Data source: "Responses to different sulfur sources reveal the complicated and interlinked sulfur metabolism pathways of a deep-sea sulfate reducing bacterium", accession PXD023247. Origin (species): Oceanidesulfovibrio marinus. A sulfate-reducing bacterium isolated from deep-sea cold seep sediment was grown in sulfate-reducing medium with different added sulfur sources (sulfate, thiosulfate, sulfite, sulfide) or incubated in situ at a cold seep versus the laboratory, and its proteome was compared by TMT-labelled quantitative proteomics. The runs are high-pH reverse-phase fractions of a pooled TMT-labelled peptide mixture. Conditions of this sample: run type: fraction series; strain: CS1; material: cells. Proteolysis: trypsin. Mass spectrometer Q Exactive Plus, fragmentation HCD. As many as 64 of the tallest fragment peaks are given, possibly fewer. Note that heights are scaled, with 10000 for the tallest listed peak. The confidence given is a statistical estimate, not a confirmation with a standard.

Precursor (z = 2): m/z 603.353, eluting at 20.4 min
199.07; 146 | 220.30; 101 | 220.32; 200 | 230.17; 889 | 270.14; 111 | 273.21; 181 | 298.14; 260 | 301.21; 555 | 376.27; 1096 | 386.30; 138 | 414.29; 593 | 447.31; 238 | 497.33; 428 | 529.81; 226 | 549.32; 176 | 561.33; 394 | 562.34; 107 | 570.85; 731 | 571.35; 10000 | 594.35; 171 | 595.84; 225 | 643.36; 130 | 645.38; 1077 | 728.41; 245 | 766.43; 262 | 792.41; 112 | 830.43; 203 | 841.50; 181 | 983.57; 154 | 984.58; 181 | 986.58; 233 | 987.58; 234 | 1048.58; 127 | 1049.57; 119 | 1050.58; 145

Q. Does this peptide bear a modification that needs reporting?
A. Yes, it is modified: a TMT 6/10/11-plex tag on the N-terminus, oxidation on M3 and a TMT 6/10/11-plex tag on K7.

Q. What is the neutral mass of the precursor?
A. 1204.691 Da, where the mass equals 2 times (m/z − 1.00728).

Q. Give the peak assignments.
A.
y1	376.27
y4	645.38
y5	792.41
b1	301.21
b2	414.29
b3	561.33
b6	830.43
y5-64	728.41
y6-64	841.50
b3-64	497.33
b6-64	766.43
a1	273.21
a2	386.30
prec-64^2	571.35
prec-18^2	594.35
whole tag	230.17

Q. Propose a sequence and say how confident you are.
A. (+229.16)-ALM(+15.99)PGDK(+229.16) (good, 95%)

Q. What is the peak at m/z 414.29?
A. At m/z 414.29 the ion is b2, which denotes the first 2 residues (AL), charge 1+.